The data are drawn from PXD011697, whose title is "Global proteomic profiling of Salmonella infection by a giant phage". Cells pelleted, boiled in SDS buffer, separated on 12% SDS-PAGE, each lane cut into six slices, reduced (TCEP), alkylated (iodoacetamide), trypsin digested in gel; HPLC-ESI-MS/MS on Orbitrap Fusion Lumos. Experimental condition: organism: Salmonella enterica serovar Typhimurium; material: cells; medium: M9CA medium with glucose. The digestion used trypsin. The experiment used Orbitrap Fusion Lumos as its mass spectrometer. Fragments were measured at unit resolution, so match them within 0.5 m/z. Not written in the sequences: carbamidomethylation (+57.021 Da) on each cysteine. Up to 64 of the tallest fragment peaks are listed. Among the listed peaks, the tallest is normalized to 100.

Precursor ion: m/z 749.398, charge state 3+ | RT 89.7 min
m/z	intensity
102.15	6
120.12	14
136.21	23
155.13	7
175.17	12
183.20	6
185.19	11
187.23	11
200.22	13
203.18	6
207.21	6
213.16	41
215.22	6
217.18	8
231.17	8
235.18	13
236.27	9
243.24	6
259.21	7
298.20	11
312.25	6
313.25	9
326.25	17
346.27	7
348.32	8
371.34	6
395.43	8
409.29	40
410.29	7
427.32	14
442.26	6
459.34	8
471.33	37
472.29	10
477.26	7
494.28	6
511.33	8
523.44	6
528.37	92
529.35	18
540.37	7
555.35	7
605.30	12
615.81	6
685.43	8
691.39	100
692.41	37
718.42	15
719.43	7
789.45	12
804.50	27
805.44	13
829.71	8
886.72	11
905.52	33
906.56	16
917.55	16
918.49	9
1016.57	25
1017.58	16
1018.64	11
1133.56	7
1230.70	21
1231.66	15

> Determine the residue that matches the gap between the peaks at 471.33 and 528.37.
The residue matching the gap of 57.04 is glycine (G), residue mass 57.02.

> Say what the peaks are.
175.17 y(1) +R
471.33 y(4) +PAQ
528.37 y(5) +G
691.39 y(6) +Y
346.27 y(6)^2
804.50 y(7) +L
905.52 y(8) +T
1018.64 y(9) +I
1133.56 y(10) +D
1230.70 y(11) +P
615.81 y(11)^2
235.18 b(2) +YA
348.32 b(3) +L
477.26 b(4) +E
605.30 b(5) +Q
718.42 b(6) +L
789.45 b(7) +A
917.55 b(8) +Q
1016.57 b(9) +V
511.33 y(5)-NH3
217.18 b(2)-H2O
207.21 a(2)
459.34 b(4)-H2O or b(8)^2
136.21 imm Y
472.29 y(4) iso1
529.35 y(5) iso1
692.41 y(6) iso1
719.43 b(6) iso1
805.44 y(7) iso1
906.56 y(8) iso1
918.49 b(8) iso1
1017.58 b(9) iso1
1231.66 y(11) iso1

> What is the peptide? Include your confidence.
1. YALEQLAQVPDITLYGPAQR | confident

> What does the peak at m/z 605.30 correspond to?
The ion b(5) gives the peak at m/z 605.30; it corresponds to the first 5 residues (YALEQ), charge 1+.